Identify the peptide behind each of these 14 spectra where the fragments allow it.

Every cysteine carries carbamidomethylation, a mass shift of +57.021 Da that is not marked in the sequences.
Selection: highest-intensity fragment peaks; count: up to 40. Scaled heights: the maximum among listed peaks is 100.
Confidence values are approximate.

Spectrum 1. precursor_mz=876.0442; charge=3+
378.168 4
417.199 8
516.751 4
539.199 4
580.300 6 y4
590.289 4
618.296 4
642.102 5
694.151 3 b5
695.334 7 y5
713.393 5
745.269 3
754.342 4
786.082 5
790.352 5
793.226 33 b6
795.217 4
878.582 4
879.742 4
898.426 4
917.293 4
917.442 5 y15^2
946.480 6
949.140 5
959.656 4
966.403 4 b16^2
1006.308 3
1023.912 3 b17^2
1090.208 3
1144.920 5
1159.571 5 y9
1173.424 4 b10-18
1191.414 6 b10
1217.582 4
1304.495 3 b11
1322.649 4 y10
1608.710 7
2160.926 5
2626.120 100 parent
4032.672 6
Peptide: M[Oxidation]E[Dehydrated]CCDVPAETLYDVLHDIEYR
Confidence: long shot, 20%
Other candidates: M[Oxidation]ECCD[Dehydrated]VPAETLYDVLHDIEYR (long shot, 20%); other (toss-up, 60%)
The doubt is over which residue is modified.
Precursor neutral mass: 2625.111 Da

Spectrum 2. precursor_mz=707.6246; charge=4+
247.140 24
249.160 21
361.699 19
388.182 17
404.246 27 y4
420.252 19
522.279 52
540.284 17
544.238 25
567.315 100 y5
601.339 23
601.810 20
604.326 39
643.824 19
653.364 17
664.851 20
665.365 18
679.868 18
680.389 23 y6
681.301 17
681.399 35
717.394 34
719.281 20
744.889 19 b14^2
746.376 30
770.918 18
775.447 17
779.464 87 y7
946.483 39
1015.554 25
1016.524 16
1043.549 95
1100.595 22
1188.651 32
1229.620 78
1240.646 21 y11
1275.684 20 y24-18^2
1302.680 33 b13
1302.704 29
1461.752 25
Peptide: MKPPPKPAEPTGAWVADQFVLYLGSK
Confidence: very likely, 90%
From protein: Laminin subunit alpha-4 (Lama4, P97927) | Location: 858-883 | Precursor neutral mass: 2826.469 Da | Specificity: one end was not made by the enzyme

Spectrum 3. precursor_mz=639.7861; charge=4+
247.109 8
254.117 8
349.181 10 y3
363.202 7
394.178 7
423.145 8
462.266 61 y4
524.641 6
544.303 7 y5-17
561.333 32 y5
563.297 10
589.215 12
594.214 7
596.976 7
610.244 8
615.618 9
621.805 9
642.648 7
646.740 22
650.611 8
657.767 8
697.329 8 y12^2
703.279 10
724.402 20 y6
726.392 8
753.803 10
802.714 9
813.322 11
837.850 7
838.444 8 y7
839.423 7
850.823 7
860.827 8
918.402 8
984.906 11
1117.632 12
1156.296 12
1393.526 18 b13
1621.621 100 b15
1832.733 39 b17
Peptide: TDLNPDNLQGGDDLDPNYVLSSR with a potassium ion in place of a proton (+37.956 Da) (unlocalised)
Confidence: toss-up, 40%
Other candidates: other (toss-up, 60%)
Precursor neutral mass: 2555.115 Da

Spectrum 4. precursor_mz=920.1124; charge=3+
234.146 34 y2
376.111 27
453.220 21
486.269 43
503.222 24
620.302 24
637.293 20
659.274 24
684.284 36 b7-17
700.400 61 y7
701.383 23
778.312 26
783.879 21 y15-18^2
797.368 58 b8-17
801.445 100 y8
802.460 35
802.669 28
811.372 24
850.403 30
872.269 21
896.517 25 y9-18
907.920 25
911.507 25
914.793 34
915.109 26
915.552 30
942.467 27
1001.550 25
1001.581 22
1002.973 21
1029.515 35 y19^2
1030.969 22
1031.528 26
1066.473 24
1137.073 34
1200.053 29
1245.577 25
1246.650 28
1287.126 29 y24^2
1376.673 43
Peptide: QGAACNVLFVNSVDMESLTGPQAISK and a sodium ion in place of a proton (+21.982 Da), position not fixed by the fragments
Confidence: toss-up, 40%
Other candidates: other (toss-up, 60%)
Precursor neutral mass: 2757.315 Da

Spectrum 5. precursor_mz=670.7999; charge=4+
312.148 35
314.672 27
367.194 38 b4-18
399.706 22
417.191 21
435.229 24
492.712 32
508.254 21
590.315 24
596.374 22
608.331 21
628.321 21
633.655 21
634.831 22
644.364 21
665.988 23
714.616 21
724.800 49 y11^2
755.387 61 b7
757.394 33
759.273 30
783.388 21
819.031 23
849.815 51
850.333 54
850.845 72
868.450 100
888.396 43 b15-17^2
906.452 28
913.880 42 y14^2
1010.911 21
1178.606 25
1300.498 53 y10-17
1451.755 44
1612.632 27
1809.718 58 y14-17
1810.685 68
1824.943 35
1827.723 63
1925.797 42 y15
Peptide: PISSIEQVQSYMEHYCNNSTHR
Confidence: toss-up, 55%
Other candidates: other (toss-up, 45%)
Precursor neutral mass: 2679.170 Da

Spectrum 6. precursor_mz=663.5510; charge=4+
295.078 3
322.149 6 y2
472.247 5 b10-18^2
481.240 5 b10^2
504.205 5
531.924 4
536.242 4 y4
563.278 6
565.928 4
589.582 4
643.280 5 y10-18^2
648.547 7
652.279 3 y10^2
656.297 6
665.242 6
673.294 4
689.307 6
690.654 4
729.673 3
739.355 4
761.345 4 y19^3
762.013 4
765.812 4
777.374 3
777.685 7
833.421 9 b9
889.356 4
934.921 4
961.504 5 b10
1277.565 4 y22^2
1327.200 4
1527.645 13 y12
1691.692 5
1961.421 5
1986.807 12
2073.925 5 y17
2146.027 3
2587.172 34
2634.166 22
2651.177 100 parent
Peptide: PGQSHAGVVQYSHNQMQEHVDM[Oxidation]R
Confidence: very likely, 85%
Other candidates: other (long shot, 15%)
From protein: Collagen alpha-1(VI) chain (Col6a1, Q04857) | Location: 654-676 | Precursor neutral mass: 2650.175 Da | Specificity: one end was not made by the enzyme

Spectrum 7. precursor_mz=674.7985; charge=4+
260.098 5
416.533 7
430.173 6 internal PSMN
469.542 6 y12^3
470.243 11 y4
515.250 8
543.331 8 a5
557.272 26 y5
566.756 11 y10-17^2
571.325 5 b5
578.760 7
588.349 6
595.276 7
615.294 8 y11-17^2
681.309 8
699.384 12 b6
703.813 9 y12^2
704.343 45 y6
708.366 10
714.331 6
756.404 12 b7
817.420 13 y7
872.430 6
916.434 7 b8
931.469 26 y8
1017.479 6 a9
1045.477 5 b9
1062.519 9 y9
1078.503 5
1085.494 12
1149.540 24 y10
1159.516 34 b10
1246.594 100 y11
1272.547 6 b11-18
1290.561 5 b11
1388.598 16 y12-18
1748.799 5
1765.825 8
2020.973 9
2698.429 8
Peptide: LQVMVQGCENMCPSMNLFSHGTR
Confidence: likely, 75%
Other candidates: other (long shot, 25%)
Precursor neutral mass: 2695.165 Da

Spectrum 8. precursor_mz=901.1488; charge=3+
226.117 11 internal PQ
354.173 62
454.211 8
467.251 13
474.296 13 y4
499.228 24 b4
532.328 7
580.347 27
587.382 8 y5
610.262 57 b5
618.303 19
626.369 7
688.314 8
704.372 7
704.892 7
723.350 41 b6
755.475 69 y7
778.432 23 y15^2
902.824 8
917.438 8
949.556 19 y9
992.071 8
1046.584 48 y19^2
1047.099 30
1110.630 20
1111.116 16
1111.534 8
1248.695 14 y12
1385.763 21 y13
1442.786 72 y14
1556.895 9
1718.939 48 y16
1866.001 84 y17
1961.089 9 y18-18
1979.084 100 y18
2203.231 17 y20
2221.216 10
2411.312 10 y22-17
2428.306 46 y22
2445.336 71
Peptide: CLPQQ[Ammonia-loss]IIFYIGHGELGHPAILVSR
Confidence: toss-up, 50%
Other candidates: CLPQ[Ammonia-loss]QIIFYIGHGELGHPAILVSR (long shot, 20%); other (long shot, 30%)
The doubt is over which residue is modified.
Precursor neutral mass: 2700.425 Da

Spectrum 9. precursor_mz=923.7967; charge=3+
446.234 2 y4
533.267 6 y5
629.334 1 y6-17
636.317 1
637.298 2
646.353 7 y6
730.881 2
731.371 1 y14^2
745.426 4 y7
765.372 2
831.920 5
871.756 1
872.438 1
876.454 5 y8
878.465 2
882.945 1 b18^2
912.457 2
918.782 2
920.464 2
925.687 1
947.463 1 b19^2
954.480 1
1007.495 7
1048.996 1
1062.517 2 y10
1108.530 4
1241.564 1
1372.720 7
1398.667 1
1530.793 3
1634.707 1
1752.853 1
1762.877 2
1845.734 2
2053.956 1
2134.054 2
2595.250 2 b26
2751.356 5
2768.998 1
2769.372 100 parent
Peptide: TKSAMTSGVQSVMGSRVGQ[Deamidated]MVISGVDR
Confidence: likely, 80%
Other candidates: TKSAMTSGVQ[Deamidated]SVMGSRVGQMVISGVDR (long shot, 5%); other (long shot, 15%)
The doubt is over which residue is modified.
From protein: Perilipin-3 (Plin3, Q9DBG5) | Location: 169-195 | Precursor neutral mass: 2768.368 Da

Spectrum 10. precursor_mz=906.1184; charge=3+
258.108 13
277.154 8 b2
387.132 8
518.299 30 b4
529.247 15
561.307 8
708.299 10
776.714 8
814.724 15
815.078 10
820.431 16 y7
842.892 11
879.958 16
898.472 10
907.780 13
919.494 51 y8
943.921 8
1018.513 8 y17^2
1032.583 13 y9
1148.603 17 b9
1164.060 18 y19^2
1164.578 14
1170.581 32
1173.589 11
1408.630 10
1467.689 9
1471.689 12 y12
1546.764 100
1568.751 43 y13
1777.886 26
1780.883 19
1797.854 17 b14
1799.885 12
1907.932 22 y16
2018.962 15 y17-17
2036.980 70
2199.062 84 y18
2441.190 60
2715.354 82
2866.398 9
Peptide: YLLQYQEPIPCEQLVTALCDIK plus a sodium ion in place of a proton (+21.982 Da), site not determined
Confidence: toss-up, 40%
Other candidates: other (toss-up, 60%)
Precursor neutral mass: 2715.333 Da

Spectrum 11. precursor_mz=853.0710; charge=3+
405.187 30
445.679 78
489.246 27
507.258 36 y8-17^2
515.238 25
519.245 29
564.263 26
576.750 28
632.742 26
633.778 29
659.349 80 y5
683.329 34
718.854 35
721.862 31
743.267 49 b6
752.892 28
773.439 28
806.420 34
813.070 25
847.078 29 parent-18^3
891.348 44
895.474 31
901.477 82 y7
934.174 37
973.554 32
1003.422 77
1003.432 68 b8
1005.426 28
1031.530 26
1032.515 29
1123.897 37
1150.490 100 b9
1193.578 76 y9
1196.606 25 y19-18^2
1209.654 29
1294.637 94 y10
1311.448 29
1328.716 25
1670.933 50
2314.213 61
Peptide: M[Oxidation]QNQE[Dehydrated]NFLFITYEELQQDLR
Confidence: long shot, 35%
Other candidates: other (likely, 65%)
Precursor neutral mass: 2556.191 Da

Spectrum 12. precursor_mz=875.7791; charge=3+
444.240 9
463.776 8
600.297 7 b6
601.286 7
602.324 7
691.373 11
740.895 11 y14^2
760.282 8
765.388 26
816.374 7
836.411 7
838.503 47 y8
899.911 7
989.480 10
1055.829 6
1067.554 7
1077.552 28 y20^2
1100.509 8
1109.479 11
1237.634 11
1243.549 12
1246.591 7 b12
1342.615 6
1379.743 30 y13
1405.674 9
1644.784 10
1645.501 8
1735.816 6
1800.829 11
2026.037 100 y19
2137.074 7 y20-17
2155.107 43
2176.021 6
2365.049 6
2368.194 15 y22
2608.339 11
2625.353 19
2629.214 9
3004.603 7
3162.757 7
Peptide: ASVDVQPLSPETPVEESPGVDLPLK + a sodium ion in place of a proton (+21.982 Da) (site open)
Confidence: toss-up, 40%
Other candidates: other (toss-up, 60%)
Precursor neutral mass: 2624.315 Da

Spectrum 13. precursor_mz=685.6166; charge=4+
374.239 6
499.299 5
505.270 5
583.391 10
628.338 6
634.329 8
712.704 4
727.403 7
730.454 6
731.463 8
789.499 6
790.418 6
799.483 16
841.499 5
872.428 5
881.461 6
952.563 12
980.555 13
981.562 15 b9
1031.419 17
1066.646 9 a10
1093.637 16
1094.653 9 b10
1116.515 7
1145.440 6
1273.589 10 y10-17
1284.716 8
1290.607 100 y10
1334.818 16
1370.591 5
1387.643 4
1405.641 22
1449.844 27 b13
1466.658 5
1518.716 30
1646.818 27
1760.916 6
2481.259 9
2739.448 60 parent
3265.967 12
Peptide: AELAEQLILLLELYSPRDVYDYL
Confidence: toss-up, 60%
Other candidates: other (toss-up, 40%)
Precursor neutral mass: 2738.437 Da

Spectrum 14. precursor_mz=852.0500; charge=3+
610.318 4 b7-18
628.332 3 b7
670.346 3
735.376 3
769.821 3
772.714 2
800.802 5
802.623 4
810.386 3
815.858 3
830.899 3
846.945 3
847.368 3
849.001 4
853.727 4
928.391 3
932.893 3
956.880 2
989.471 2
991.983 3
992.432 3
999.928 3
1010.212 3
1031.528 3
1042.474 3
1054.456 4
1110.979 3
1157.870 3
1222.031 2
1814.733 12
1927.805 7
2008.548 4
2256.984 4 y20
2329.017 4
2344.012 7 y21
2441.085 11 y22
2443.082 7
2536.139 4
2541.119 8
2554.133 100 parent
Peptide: LPSTSAAITINCHTCAYMNDDAK
Confidence: toss-up, 60%
Other candidates: other (toss-up, 40%)
Precursor neutral mass: 2553.128 Da

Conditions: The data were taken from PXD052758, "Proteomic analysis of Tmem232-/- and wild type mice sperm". Organism of origin: Mus musculus. Digestion: trypsin. What were the spectra measured on? timsTOF Pro. The peak lists were processed by MaxQuant, which moves fragments of known charge to their 1+ m/z.